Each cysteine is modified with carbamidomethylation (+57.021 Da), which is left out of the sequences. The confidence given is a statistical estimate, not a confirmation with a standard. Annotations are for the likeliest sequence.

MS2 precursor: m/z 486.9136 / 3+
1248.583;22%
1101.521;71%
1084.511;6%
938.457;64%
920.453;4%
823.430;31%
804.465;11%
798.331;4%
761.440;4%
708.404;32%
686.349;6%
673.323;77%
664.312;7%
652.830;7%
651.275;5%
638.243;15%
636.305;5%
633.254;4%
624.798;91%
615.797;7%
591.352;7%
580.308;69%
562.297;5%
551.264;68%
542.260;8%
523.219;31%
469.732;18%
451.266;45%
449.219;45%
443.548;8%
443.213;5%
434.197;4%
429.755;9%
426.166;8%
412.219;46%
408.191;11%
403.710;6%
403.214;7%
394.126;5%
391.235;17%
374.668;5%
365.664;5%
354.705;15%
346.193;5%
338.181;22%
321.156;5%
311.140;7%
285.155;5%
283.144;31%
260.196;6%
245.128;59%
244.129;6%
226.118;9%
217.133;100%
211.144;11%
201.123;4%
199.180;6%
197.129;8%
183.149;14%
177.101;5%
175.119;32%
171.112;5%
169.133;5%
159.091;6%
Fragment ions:
  175.119 y1+ +R
  338.181 y2+ +Y
  451.266 y3+ +L
  580.308 y4+ +E
  708.404 y5+ +K
  354.705 y5++
  823.430 y6+ +D
  412.219 y6++
  938.457 y7+ +D
  469.732 y7++
  1101.521 y8+ +Y
  551.264 y8++
  1248.583 y9+ +F
  624.798 y9++
  673.323 y10++ +P
  449.219 y10+++
  211.144 b2+ +IP
  636.305 b5+ +FYD
  321.156 y2-NH3+
  562.297 y4-H2O+
  346.193 y5-NH3++
  403.214 y6-H2O++
  920.453 y7-H2O+
  542.260 y8-H2O++
  615.797 y9-H2O++
  183.149 a2+
  217.133 PF-CO internal
  244.129 DK internal
  245.128 PF internal
  283.144 FY-CO internal
  311.140 FY internal
  394.126 YDD internal
  408.191 PFY internal
  426.166 FYD internal
  523.219 PFYD internal
  638.243 PFYDD internal
Proposed peptide: IPFYDDKELYR
How sure: 99%
Could also be: none
Formula: C69H99N15O20
Matched intensity: 86%
Backbone bonds with an ion: 10 of 10
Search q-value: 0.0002
Protein match: N(4)-bis(aminopropyl)spermidine synthase (bpsA, O67635)
Species: Aquifex aeolicus
Observed mass: 1457.719 Da

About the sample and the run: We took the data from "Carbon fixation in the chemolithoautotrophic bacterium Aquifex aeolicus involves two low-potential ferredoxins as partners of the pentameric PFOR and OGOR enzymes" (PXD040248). Taxonomy: Aquifex aeolicus. The sample: strain: VF5; material: cells; medium: SME mineral medium with thiosulfate under H2/CO2; time: late exponential phase; extract: total protein extract (5% SDS), S-Trap digestion. The protein sample was treated with trypsin for digestion. Acquisition details: instrument Q Exactive, fragmentation HCD.